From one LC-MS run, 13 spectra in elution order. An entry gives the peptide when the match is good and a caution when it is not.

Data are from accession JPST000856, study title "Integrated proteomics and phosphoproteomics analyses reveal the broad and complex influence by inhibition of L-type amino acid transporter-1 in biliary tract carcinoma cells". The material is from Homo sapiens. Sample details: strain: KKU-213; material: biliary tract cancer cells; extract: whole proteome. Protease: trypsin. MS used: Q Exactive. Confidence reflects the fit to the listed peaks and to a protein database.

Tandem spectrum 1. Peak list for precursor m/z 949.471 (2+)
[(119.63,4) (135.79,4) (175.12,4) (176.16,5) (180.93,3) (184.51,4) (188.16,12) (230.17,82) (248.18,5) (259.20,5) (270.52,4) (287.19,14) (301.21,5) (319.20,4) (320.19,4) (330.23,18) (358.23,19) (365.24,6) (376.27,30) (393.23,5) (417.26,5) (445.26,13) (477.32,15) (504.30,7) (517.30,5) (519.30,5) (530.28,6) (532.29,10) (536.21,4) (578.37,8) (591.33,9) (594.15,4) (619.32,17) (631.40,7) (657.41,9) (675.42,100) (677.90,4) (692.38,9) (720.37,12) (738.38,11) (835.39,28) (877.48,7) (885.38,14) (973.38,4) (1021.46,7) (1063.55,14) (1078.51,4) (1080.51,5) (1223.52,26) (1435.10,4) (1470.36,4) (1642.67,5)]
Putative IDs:
1. (+229.16)-GASSSTN(+0.98)DASDPTTK(+229.16) (confidence 99%)
Identified fragments:
230.17	cleaved tag
259.20	a1
287.19	b1
330.23	a2
358.23	b2
376.27	y1
417.26	a3
445.26	b3
477.32	y2
504.30	a4
532.29	b4
578.37	y3
591.33	a5
619.32	b5
657.41	y4-18
675.42	y4
692.38	a6
720.37	b6
835.39	b7
877.48	y6
1021.46	b9
1063.55	y8
1223.52	b11

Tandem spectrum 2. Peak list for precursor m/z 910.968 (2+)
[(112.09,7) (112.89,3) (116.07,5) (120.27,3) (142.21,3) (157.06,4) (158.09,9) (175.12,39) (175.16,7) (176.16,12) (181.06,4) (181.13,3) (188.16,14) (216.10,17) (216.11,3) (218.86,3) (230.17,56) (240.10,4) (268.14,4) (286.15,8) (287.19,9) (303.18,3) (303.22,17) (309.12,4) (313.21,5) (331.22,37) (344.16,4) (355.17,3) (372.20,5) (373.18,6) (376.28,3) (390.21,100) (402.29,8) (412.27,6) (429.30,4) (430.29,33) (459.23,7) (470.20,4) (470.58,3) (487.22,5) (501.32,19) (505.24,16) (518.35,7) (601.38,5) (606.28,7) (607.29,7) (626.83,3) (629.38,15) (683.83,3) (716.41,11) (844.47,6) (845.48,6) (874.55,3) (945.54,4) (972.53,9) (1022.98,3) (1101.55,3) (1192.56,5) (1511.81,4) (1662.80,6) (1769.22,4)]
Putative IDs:
1. (+229.16)-TVAQSQQLETN(+0.98)SQR as its M+1 isotope (confidence 90%)
Identified fragments:
112.09	Imm-R-17
158.09	y1-17
175.12	y1
216.10	internal QS
230.17	cleaved tag
286.15	y2-17
303.18	y2
303.22	a1
331.22	b1
344.16	internal QSQ
372.20	y3-18
373.18	y3-17
390.21	y3
402.29	a2
412.27	b2-18
430.29	b2
487.22	y4-18
501.32	b3
505.24	y4
601.38	a4
606.28	y5
607.29	y5+i
629.38	b4
716.41	b5
844.47	b6
845.48	b6+i
972.53	b7

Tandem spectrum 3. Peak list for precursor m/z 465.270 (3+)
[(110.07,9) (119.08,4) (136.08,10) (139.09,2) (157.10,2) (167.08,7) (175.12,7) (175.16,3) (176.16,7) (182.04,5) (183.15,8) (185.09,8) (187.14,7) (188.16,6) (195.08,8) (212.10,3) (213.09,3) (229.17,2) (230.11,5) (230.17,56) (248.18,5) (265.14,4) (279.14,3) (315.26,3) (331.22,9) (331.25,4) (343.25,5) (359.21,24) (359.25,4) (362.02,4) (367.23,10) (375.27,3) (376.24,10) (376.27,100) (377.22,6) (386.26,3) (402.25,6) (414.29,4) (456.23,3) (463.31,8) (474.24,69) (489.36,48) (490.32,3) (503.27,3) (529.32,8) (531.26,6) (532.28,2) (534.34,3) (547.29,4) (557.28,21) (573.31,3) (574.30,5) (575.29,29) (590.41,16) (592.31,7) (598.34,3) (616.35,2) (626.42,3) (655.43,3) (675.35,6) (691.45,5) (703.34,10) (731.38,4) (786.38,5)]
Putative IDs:
1. (+229.16)-EN(+0.98)TQTTIK(+229.16) (confidence 99%)
Identified fragments:
212.10	internal TQ-18
230.11	internal TQ
230.17	cleaved tag
331.22	a1
359.21	b1
359.25	y1-17
376.27	y1
456.23	b2-18
474.24	b2
489.36	y2
547.29	a3
557.28	b3-18
575.29	b3
590.41	y3
675.35	a4
691.45	y4
703.34	b4
786.38	b5-18

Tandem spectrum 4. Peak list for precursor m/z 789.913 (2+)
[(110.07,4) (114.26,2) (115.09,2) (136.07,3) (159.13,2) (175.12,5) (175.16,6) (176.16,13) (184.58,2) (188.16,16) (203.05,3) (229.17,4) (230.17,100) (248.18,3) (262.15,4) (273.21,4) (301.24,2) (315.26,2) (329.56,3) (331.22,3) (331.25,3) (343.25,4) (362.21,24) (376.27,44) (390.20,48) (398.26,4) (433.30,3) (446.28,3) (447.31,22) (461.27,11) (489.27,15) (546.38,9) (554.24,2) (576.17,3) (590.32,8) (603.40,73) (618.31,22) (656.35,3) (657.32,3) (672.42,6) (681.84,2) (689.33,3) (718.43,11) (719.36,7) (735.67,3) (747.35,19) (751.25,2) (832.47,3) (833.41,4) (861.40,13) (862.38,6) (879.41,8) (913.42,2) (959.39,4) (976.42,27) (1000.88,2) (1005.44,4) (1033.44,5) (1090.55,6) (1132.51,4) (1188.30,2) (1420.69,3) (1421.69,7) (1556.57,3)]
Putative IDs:
1. (+229.16)-C(+57.02)VEENN(+0.98)GVAK(+229.16) (confidence 99%)
Identified fragments:
230.17	cleaved tag
362.21	a1
376.27	y1
390.20	b1
447.31	y2
461.27	a2
489.27	b2
546.38	y3
590.32	a3
603.40	y4
618.31	b3
718.43	y5
719.36	a4
747.35	b4
832.47	y6
861.40	b5
959.39	b6-17
976.42	b6
1005.44	a7
1033.44	b7
1090.55	y8
1132.51	b8

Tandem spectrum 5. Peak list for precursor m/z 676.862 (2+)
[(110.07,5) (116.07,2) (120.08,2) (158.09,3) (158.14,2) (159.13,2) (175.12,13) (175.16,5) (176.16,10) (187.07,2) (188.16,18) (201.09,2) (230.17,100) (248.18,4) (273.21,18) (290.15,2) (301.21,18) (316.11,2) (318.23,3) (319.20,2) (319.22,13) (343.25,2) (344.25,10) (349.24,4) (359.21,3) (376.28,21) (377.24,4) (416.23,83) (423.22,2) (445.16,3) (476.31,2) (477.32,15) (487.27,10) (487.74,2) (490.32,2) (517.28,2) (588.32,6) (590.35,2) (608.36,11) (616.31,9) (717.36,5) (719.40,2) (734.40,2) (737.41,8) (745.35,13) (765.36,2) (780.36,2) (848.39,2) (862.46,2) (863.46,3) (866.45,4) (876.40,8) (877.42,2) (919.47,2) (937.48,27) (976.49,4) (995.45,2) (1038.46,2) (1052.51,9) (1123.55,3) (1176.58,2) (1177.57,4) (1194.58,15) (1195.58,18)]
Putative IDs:
1. (+229.16)-AN(+0.98)AEEMTK(+229.16) (confidence 99%)
Identified fragments:
187.07	internal N(+0.98)A
201.09	internal AE
230.17	cleaved tag
273.21	a1
301.21	b1
316.11	internal N(+0.98)AE
376.28	y1
416.23	b2
445.16	internal N(+0.98)AEE
477.32	y2
487.27	b3
588.32	a4
590.35	y3-18
608.36	y3
616.31	b4
717.36	a5
719.40	y4-18
737.41	y4
745.35	b5
848.39	a6
866.45	y5
876.40	b6
919.47	y6-18
937.48	y6
1052.51	y7

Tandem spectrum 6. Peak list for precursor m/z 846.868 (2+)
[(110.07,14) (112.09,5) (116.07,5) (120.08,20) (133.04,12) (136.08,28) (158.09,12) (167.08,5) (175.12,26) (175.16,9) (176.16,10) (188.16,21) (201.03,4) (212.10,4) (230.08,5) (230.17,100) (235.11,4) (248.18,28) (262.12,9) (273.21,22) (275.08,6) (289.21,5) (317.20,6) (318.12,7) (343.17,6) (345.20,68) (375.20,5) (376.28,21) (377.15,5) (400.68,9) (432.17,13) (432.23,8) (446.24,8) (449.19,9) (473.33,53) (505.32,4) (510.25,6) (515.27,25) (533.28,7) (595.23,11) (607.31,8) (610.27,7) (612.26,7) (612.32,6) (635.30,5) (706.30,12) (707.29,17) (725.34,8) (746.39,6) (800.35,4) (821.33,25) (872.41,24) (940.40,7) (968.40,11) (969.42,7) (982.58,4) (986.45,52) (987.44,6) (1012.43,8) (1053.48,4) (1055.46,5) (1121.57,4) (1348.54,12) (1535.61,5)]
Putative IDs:
1. (+229.16)-N(+0.98)SC(+57.02)N(+0.98)NFIYGGC(+57.02)R (confidence 98%)
Identified fragments:
112.09	Imm-R-17
120.08	Imm-F
133.04	Imm-C(cam)
136.08	Imm-Y
158.09	y1-17
175.12	y1
230.08	internal N(+0.98)N
230.17	cleaved tag
262.12	internal NF
275.08	internal GGC(+57.02)
317.20	a1
318.12	y2-17
345.20	b1
375.20	internal NFI
377.15	internal N(+0.98)NF
432.17	y4-17
432.23	b2
449.19	y4
595.23	y5-17
612.26	y5
707.29	b4
725.34	y6
821.33	b5
872.41	y7
940.40	a6
968.40	b6
969.42	y8-17
986.45	y8
1348.54	y11

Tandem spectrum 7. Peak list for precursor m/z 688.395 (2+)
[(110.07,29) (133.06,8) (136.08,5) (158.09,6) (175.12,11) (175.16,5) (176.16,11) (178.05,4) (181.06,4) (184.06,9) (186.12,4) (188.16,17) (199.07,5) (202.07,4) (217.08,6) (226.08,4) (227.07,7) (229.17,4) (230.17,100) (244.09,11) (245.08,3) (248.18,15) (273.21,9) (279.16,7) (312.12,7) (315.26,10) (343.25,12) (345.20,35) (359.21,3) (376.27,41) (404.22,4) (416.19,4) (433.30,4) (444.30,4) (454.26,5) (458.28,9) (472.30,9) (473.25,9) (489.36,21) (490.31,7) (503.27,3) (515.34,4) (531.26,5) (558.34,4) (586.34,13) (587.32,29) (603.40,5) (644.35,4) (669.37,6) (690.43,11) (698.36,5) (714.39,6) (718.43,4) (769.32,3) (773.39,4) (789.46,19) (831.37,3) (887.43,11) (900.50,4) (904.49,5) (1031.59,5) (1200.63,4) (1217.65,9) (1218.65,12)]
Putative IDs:
1. (+229.16)-LEN(+0.98)AGGDLK(+229.16) (confidence 99%)
Identified fragments:
230.17	cleaved tag
244.09	internal N(+0.98)AG
315.26	a1
343.25	b1
376.27	y1
444.30	a2
472.30	b2
489.36	y2
587.32	b3
718.43	y5
789.46	y6
887.43	b7
904.49	y7

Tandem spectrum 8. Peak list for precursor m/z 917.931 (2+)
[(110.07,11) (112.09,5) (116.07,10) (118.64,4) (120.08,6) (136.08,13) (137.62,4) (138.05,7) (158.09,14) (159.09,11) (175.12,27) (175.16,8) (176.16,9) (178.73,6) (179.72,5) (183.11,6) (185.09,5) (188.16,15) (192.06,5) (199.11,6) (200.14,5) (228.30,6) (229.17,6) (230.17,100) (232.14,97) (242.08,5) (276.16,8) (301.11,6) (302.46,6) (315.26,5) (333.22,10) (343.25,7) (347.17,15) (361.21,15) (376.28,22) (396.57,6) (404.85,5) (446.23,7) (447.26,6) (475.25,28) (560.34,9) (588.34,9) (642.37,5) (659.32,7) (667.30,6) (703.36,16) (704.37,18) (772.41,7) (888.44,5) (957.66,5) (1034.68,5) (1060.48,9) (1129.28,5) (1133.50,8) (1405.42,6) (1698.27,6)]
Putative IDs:
1. (+229.16)-MNIN(+0.98)GQWEGEVN(+0.98)GR (confidence 98%)
Identified fragments:
112.09	Imm-R-17
158.09	y1-17
159.09	Imm-W
175.12	y1
230.17	cleaved tag
232.14	y2
301.11	internal N(+0.98)GQ
333.22	a1
347.17	y3
361.21	b1
446.23	y4
447.26	a2
475.25	b2
560.34	a3
588.34	b3
703.36	b4
888.44	b6

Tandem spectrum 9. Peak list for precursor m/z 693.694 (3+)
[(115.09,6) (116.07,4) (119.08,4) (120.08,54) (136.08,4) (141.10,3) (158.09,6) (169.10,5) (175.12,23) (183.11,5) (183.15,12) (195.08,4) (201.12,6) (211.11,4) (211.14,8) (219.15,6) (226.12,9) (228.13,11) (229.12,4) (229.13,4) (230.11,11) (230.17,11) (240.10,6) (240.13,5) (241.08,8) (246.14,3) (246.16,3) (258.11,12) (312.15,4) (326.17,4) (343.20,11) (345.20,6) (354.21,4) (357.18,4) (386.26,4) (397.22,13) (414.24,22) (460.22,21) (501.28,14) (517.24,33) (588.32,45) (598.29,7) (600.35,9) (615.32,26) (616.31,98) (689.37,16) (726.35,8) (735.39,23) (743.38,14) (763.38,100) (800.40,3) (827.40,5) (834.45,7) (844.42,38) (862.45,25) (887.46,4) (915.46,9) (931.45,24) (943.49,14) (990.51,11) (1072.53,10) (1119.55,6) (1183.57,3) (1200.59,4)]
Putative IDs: unassigned

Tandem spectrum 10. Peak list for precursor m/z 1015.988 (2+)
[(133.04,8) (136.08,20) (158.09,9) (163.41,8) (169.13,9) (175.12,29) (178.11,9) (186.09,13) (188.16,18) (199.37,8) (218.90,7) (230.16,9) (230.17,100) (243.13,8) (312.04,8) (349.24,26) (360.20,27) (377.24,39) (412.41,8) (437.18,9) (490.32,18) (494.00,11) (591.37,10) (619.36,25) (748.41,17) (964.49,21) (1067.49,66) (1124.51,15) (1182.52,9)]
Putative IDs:
1. (+229.16)-FLEETN(+0.98)C(+57.02)LYAAEGQR (confidence 99%)
Identified fragments:
133.04	Imm-C(cam)
136.08	Imm-Y
158.09	y1-17
175.12	y1
186.09	internal GQ
230.17	cleaved tag
243.13	internal LE
349.24	a1
360.20	y3
377.24	b1
437.18	internal C(+57.02)LY
490.32	b2
591.37	a3
619.36	b3
748.41	b4
964.49	b6
1067.49	y9
1124.51	b7
1182.52	y10

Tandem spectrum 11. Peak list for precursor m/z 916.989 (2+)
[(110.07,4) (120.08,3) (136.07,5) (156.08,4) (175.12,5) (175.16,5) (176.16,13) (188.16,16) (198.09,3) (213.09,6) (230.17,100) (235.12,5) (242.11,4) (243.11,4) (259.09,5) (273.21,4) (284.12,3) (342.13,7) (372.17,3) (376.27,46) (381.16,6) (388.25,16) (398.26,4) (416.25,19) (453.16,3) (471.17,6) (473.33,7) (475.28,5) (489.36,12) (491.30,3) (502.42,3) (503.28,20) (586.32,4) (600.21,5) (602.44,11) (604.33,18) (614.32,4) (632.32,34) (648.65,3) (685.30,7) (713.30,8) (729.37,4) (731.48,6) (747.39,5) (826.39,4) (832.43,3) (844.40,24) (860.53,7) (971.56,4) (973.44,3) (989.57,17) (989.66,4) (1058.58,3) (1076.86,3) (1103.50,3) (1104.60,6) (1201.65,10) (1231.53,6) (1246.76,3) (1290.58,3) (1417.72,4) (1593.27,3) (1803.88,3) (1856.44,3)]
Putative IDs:
1. (+229.16)-WSEPN(+0.98)EEELIK(+229.16) (confidence 99%)
Identified fragments:
213.09	internal PN(+0.98)
230.17	cleaved tag
259.09	internal EE
342.13	internal EPN(+0.98)
372.17	internal EEL
376.27	y1
388.25	a1
416.25	b1
471.17	internal EPN(+0.98)E
475.28	a2
489.36	y2
503.28	b2
600.21	internal PN(+0.98)EEE
602.44	y3
604.33	a3
614.32	b3-18
632.32	b3
713.30	internal PN(+0.98)EEEL
729.37	b4
731.48	y4
826.39	b5-18
844.40	b5
860.53	y5
971.56	y6-18
973.44	b6
989.57	y6
1104.60	y7
1201.65	y8
1231.53	b8
1417.72	y10

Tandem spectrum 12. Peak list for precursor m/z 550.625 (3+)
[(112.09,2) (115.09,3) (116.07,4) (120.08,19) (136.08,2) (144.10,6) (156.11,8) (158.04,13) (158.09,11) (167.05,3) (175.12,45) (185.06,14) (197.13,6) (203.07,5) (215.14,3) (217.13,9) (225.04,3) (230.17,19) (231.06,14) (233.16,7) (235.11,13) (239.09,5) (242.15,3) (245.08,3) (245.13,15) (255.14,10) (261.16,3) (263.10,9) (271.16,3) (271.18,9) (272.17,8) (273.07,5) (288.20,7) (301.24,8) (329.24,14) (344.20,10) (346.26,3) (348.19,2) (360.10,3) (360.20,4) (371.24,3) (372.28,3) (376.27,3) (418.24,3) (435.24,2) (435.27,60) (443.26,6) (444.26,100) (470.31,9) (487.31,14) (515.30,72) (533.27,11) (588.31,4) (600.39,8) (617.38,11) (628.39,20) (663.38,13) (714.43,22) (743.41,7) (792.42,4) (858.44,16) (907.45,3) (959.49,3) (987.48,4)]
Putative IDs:
1. (+229.16)-VDALN(+0.98)DEIN(+0.98)FLR (confidence 99%)
Identified fragments:
112.09	Imm-R-17
120.08	Imm-F
158.09	y1-17
175.12	y1
203.07	internal N(+0.98)D-28
230.17	cleaved tag
231.06	internal N(+0.98)D
233.16	internal FL-28
235.11	internal N(+0.98)F-28
245.08	internal DE
261.16	internal FL
263.10	internal N(+0.98)F
271.18	y2-17
288.20	y2
301.24	a1
329.24	b1
360.10	internal N(+0.98)DE
418.24	y3-17
435.27	y3
444.26	b2
487.31	a3
515.30	b3
533.27	y4-17
600.39	a4
628.39	b4
663.38	y5
743.41	b5
792.42	y6
858.44	b6
907.45	y7
959.49	a7
987.48	b7

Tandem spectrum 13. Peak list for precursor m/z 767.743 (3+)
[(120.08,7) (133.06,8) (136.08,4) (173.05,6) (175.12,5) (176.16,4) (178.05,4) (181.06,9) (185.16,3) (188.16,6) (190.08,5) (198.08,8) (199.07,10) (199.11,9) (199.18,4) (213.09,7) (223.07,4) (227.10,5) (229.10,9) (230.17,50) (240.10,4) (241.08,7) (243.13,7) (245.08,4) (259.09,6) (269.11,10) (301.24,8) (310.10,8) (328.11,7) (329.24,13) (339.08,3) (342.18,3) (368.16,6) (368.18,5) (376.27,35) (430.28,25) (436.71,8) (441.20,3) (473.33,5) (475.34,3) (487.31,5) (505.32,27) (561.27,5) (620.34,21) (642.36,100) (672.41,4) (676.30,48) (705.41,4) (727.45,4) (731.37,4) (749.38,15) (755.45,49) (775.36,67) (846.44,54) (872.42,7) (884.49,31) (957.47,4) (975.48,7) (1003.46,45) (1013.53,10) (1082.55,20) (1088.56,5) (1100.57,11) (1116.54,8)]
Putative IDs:
1. (+229.16)-VTPDIEESLLEPEN(+0.98)EK(+229.16) (confidence 99%)
Identified fragments:
199.11	internal TP
213.09	internal PD
227.10	internal EP
230.17	cleaved tag
241.08	internal EE-18
243.13	internal IE
245.08	internal EN(+0.98)
259.09	internal EE
301.24	a1
329.24	b1
376.27	y1
430.28	b2
487.31	y2-18
505.32	y2
620.34	y3
642.36	b4
727.45	a5
731.37	y4-18
749.38	y4
755.45	b5
846.44	y5
884.49	b6
957.47	y6-18
975.48	y6
1013.53	b7
1082.55	b8-18
1088.56	y7
1100.57	b8